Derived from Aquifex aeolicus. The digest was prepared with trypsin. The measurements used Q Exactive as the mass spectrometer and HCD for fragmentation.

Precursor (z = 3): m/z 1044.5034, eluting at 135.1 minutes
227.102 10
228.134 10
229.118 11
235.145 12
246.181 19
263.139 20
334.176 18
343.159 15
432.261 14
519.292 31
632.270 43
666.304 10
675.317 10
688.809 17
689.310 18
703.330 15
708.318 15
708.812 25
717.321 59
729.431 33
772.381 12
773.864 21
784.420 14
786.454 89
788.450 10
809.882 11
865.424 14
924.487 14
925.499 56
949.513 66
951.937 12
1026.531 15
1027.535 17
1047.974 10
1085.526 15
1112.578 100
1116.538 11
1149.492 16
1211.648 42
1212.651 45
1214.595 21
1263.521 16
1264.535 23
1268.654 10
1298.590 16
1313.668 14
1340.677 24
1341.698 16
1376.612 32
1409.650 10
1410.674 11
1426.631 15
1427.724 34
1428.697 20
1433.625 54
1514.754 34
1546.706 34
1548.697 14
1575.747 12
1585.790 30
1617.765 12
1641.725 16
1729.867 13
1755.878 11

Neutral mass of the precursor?
Using (m/z − 1.00728) × 3, the mass is 3130.488 Da.

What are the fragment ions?
246.181  y2
432.261  y3
519.292  y4
729.431  y6
786.454  y7
949.513  y8
1112.578  y9
1211.648  y10
1340.677  y11
1427.724  y12
1514.754  y13
1585.790  y14
1755.878  y16
1149.492  b10
1263.521  b11
632.270  b11²⁺
1376.612  b12
688.809  b12²⁺
1433.625  b13
717.321  b13²⁺
1546.706  b14
773.864  b14²⁺
1617.765  b15
708.318  b13-H2O²⁺
708.812  b13-NH3²⁺
951.937  b18-H2O²⁺
1298.590  b24-NH3²⁺
228.134  int(NI)
229.118  int(EV)
235.145  int(VY-CO)
263.139  int(VY)
689.310  b12²⁺ 13C
1212.651  y10 13C
1264.535  b11 13C

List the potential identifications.
TM(+15.99)YSHPSLSENIGIASSEVYYGPISWVK, secure